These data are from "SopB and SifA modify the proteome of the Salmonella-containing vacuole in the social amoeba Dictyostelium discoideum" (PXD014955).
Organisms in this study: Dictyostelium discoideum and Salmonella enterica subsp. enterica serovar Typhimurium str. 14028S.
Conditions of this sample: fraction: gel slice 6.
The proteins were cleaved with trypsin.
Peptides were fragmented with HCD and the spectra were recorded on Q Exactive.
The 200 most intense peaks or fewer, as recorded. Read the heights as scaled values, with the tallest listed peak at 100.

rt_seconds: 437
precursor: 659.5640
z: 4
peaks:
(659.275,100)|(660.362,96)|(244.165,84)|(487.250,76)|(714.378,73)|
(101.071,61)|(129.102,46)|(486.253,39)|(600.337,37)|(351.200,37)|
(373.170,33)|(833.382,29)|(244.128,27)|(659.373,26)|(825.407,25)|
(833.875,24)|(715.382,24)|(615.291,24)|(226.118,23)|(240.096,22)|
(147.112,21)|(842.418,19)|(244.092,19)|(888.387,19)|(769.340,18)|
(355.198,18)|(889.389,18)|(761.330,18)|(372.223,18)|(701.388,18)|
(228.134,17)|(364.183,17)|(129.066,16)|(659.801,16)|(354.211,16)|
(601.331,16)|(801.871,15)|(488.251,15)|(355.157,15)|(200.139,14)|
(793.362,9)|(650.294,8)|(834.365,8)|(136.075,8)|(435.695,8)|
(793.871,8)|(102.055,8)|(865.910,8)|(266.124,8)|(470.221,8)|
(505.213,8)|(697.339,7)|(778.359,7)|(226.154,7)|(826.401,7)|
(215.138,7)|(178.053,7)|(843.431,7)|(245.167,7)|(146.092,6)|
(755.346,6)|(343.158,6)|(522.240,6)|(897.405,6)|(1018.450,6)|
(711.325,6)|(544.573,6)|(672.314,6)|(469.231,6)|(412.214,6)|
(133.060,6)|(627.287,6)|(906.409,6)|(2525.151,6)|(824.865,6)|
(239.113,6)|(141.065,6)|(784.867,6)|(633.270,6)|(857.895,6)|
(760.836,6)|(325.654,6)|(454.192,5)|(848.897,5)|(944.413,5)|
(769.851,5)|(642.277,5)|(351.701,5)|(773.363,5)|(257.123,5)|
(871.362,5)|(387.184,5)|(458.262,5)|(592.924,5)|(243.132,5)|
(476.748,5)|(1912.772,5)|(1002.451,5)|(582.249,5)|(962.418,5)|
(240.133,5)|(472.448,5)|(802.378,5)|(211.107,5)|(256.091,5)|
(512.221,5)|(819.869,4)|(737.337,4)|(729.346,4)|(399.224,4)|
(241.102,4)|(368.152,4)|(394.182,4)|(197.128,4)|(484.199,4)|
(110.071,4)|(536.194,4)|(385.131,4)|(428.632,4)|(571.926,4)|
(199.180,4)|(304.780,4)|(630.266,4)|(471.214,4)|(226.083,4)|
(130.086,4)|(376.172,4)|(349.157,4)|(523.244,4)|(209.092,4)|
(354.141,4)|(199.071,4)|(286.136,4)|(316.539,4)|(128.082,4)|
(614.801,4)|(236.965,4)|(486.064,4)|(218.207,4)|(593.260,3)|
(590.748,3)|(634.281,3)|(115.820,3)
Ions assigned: y1+ at 147.11; y2+ at 244.17; y3+ at 372.22; y4+ at 487.25; y5+ at 600.34; y6+ at 714.38; b2+ at 244.13; b3+ at 373.17; b4+ at 486.25; b5+ at 615.29; b6+ at 672.31; b7+ at 773.36; b7++ at 387.18; b8+ at 888.39; b13++ at 769.34; b14++ at 833.38; b15++ at 897.41; b17++ at 1018.45; b19+++ at 755.35; y1-H2O+ at 129.10; y1-NH3+ at 130.09; y2-H2O+ at 226.15; y3-H2O+ at 354.21; y3-NH3+ at 355.20; y4-NH3+ at 470.22; y6-NH3+ at 697.34; y7-NH3+ at 825.41; y8-H2O++ at 476.75; y13-NH3++ at 801.87; y14-NH3++ at 865.91; y17-NH3++ at 1002.45; b2-H2O+ at 226.12; b3-H2O+ at 355.16; b4-NH3+ at 469.23; b8-NH3+ at 871.36; b8-H2O++ at 435.70; b13-NH3++ at 760.84; b14-NH3++ at 824.87; a4+ at 458.26; internal NI-CO at 200.14; internal EI-CO at 215.14; internal NI at 228.13; internal EI at 243.13; internal DQ at 244.09; internal QQ at 257.12; internal QH at 266.12; internal NID at 343.16; internal QQH at 394.18; internal QQQH at 522.24; Q immonium at 101.07; E immonium at 102.06; H immonium at 110.07; y2+ 13C at 245.17; y4+ 13C at 488.25; internal QQQH 13C at 523.24; y6+ 13C at 715.38; y13-NH3++ 13C at 802.38; b8+ 13C at 889.39
Best match: DKEIEGTDQQQHQQQQNIDQPK 99%
Modified residues: none; Elemental formula: C107H171N35O43; Share of listed intensity explained: 56%; Bond coverage: 16 of 21; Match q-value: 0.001; Species: Dictyostelium discoideum